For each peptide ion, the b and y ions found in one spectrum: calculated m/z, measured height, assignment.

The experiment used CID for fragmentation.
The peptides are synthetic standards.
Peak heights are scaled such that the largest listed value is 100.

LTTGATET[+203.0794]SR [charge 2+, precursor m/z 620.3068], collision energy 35
175.119 2 y1
215.139 24 b2
262.151 16 y2
316.187 4 b3
373.208 5 b4
444.245 39 b5
513.241 68 y8(2+)
545.293 23 b6
563.765 10 y9(2+)
566.278 49 y3
674.336 25 b7
695.321 48 y4
796.368 100 y5
867.405 11 y6
924.427 37 y7
978.463 12 b8
1025.475 41 y8
1065.495 3 b9

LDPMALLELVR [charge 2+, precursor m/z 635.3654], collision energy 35
229.118 2 b2
274.187 4 y2
387.271 5 y3
457.212 2 b4
516.314 11 y4
521.310 100 y9(2+)
528.249 11 b5
578.823 2 y10(2+)
629.398 10 y5
641.333 3 b6
742.482 15 y6
754.417 8 b7
813.519 11 y7
883.459 4 b8
944.560 2 y8
996.543 5 b9
1041.613 6 y9
1095.612 4 b10

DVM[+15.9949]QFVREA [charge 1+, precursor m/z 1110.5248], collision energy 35
375.199 1 y3
474.267 1 y4
621.336 4 y5
637.265 5 b5
736.333 4 b6
749.394 8 y6
892.435 10 b7
896.429 2 y7
995.498 100 y8
1021.477 26 b8

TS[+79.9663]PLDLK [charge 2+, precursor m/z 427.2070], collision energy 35
147.113 11 y1
244.658 1 y4(2+)
260.197 100 y2
269.053 20 b2
293.184 3 y5(2+)
366.106 2 b3
375.224 7 y3
376.683 8 y6(2+)
479.190 4 b4
488.308 6 y4
585.361 42 y5
594.217 68 b5
707.301 5 b6
752.359 2 y6

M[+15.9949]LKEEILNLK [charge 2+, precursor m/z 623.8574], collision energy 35
260.197 12 y2
261.127 12 b2
374.240 23 y3
380.699 1 b6(2+)
389.222 6 b3
437.241 4 b7(2+)
487.324 23 y4
494.263 54 b8(2+)
518.264 11 b4
550.805 13 b9(2+)
600.408 28 y5
647.307 11 b5
729.451 32 y6
760.391 19 b6
858.493 100 y7
873.475 23 b7
986.588 46 y8
987.518 46 b8
1099.672 3 y9
1100.602 19 b9

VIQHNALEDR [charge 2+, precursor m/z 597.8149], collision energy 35
175.119 11 y1
213.160 10 b2
290.146 34 y2
341.218 15 b3
419.188 20 y3
427.709 21 y7(2+)
478.277 30 b4
491.739 30 y8(2+)
510.759 2 b9(2+)
532.273 20 y4
548.281 31 y9(2+)
592.320 10 b5
603.310 13 y5
663.357 11 b6
717.353 80 y6
776.441 11 b7
854.411 100 y7
905.484 31 b8
982.470 43 y8
1020.511 20 b9

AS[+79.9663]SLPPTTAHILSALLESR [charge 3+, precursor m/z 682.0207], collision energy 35
262.151 1 y2
391.194 1 y3
439.159 3 b4
504.278 2 y4
536.212 10 b5
569.833 1 y10(2+)
605.351 1 y11(2+)
617.362 1 y5
635.316 1 b12(2+)
655.875 2 y12(2+)
754.925 3 y14(2+)
770.892 1 b15(2+)
775.431 2 y7
803.452 100 y15(2+)
859.994 2 y16(2+)
888.515 2 y8
903.510 1 y17(2+)

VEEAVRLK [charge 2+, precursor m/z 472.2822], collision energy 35
147.113 8 y1
229.118 40 b2
258.187 7 y4(2+)
260.197 6 y2
293.705 2 y5(2+)
342.687 3 b6(2+)
358.161 40 b3
399.229 3 b7(2+)
416.298 21 y3
422.748 38 y7(2+)
429.198 10 b4
515.366 21 y4
528.266 2 b5
586.404 45 y5
684.367 9 b6
715.446 100 y6
797.452 20 b7
844.489 10 y7

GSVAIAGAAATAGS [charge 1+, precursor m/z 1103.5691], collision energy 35
499.287 3 b6
605.289 6 y8
627.346 9 b8
676.326 9 y9
698.383 31 b9
769.420 50 b10
789.410 9 y10
860.447 6 y11
870.468 72 b11
941.505 100 b12
998.527 100 b13

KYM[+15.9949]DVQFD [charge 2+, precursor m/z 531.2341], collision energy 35
281.113 59 y2
391.181 10 b6(2+)
409.172 20 y3
439.201 8 b3
464.715 91 b7(2+)
508.240 3 y4
554.228 3 b4
623.267 6 y5
653.296 26 b5
770.303 1 y6
781.355 100 b6
928.423 17 b7

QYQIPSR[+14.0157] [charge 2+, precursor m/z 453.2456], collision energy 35
292.129 5 b2
307.685 1 y5(2+)
373.219 100 y3
420.188 3 b3
486.303 9 y4
533.272 5 b4
614.362 11 y5

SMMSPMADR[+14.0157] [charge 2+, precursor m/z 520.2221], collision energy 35
189.135 7 y1
219.080 37 b2
302.150 15 y5(2+)
304.162 4 y2
345.666 3 y6(2+)
350.120 19 b3
375.199 3 y3
411.186 38 y7(2+)
437.152 50 b4
476.706 10 y8(2+)
506.239 15 y4
534.205 1 b5
603.292 100 y5
665.246 3 b6
690.324 77 y6
736.283 5 b7
821.364 93 y7
851.310 4 b8

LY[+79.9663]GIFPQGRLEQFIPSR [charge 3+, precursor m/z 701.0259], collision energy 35
357.121 11 b2
359.204 8 y3
374.211 1 y6(2+)
414.142 13 b3
438.732 1 y7(2+)
472.288 4 y4
527.227 17 b4
556.768 3 b9(2+)
573.325 3 y9(2+)
601.836 17 y10(2+)
613.310 1 b10(2+)
619.356 8 y5
665.865 4 y11(2+)
674.295 20 b5
677.831 2 b11(2+)
714.391 78 y12(2+)
741.861 2 b12(2+)
747.415 8 y6
771.348 2 b6
787.926 100 y13(2+)
815.395 3 b13(2+)
844.468 6 y14(2+)
871.937 2 b14(2+)
872.978 28 y15(2+)
876.457 2 y7
899.406 2 b7
920.463 1 b15(2+)
956.428 1 b8
989.541 2 y8
994.493 2 y16(2+)

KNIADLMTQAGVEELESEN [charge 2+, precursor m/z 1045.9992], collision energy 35
349.135 7 y3
356.229 3 b3
427.266 7 b4
478.178 8 y4
542.293 18 b5
543.784 3 b10(2+)
572.295 1 b11(2+)
591.262 11 y5
621.829 3 b12(2+)
655.377 32 b6
686.350 2 b13(2+)
720.305 12 y6
750.872 7 b14(2+)
786.418 75 b7
807.414 8 b15(2+)
849.347 37 y7
871.935 18 b16(2+)
887.466 50 b8
915.451 18 b17(2+)
948.416 12 y8
979.972 52 b18(2+)
1005.437 47 y9
1015.524 97 b9
1076.474 48 y10
1086.561 82 b10
1143.583 16 b11
1204.533 37 y11
1242.651 100 b12
1305.580 66 y12
1371.694 37 b13
1436.621 22 y13
1500.736 27 b14
1549.705 13 y14
1613.820 31 b15
1664.732 7 y15
1735.769 5 y16
1742.863 29 b16
1829.895 6 b17
1848.853 4 y17